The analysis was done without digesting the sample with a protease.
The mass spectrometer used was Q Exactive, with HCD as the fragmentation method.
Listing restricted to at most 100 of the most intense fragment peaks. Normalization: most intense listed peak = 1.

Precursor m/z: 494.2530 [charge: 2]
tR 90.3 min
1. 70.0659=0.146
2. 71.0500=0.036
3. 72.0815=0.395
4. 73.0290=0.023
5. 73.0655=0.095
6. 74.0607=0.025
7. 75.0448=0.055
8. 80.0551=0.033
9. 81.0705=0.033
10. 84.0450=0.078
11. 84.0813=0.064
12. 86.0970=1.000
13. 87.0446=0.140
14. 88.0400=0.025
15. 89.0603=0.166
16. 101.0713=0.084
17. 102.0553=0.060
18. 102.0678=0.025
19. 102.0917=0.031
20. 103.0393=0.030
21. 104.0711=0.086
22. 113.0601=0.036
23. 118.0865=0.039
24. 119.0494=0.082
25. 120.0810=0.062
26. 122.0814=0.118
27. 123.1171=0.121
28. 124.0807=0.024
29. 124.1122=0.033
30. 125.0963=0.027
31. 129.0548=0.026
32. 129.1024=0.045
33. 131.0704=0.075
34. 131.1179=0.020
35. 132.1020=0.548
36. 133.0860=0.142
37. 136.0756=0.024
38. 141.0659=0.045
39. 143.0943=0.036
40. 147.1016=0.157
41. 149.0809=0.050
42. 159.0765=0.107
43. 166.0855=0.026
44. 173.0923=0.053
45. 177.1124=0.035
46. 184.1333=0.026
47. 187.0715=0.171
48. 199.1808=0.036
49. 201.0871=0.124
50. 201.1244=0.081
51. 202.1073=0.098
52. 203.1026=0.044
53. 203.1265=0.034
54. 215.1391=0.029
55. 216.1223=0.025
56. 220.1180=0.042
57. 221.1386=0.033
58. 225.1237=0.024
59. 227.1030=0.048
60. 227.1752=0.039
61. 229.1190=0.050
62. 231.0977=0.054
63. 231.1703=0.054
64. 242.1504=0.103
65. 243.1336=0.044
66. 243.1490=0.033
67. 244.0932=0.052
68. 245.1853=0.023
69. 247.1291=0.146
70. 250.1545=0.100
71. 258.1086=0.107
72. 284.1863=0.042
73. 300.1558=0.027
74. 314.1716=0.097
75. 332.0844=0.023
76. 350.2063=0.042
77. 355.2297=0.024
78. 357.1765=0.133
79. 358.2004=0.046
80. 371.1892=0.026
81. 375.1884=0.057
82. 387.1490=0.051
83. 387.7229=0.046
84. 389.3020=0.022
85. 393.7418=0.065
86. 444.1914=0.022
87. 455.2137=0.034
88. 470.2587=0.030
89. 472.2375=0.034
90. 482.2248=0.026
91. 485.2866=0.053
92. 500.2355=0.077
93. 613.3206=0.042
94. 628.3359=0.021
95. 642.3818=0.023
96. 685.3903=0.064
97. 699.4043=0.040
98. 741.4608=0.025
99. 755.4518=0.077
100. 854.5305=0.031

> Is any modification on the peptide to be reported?
No, there is none to report.

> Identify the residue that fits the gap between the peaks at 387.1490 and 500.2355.
With a residue mass of 113.0841, leucine or isoleucine (L/I) matches the gap of 113.0865.

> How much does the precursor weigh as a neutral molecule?
986.491 Da, from (m/z − 1.00728) × 2.

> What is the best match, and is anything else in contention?
GEAELLQDL
Match confidence: confident

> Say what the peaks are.
y1: 132.10
y2: 247.13
y3: 375.19
b2: 187.07
b3: 258.11
b4: 387.15
b5: 500.24
b6: 613.32
y2-H2O: 229.12
y3-H2O: 357.18
y4-H2O: 470.26
b5-H2O: 482.22
a2: 159.08
a5: 472.24
int. AEL: 314.17
immonium E-H2O: 84.05
immonium L/I: 86.10
immonium D: 88.04
immonium Q: 101.07
immonium E: 102.06

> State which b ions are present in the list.
b2, b3, b4, b5 and b6.

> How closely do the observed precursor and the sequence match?
Calculation gives m/z 494.2533, hence an error of -0.6 ppm.